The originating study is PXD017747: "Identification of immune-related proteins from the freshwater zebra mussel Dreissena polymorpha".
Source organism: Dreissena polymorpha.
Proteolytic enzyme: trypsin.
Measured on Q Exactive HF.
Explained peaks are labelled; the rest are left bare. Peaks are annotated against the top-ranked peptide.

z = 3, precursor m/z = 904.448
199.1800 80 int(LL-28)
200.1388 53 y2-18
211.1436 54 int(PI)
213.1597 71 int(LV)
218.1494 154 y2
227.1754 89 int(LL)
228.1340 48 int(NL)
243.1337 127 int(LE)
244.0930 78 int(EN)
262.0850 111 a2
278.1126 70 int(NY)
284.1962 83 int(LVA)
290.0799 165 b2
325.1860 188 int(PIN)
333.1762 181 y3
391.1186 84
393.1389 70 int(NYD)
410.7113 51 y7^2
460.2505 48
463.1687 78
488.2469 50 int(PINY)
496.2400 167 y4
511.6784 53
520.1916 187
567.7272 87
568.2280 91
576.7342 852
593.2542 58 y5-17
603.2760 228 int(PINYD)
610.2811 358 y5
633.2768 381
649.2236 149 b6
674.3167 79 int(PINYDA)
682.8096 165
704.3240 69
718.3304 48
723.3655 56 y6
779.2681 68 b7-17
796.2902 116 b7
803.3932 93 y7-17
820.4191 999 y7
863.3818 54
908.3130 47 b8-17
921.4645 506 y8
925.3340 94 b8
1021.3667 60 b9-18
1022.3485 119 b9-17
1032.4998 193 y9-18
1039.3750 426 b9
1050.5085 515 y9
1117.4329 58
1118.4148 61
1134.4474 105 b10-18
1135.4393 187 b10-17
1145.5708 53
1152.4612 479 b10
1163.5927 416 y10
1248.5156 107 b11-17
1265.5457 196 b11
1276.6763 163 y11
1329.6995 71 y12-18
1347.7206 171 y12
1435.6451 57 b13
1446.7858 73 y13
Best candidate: C[+57.0215]ETSGNFENLLVALLETPINYDAK
Confidence: 99%
Also possible: none close
Elemental formula: C119H187N29O41S; Theoretical neutral mass: 2710.3160 Da; Backbone bonds with an ion: 18 of 23; Residues the ladder does not order: C1-E2, T3-N6, A23-K24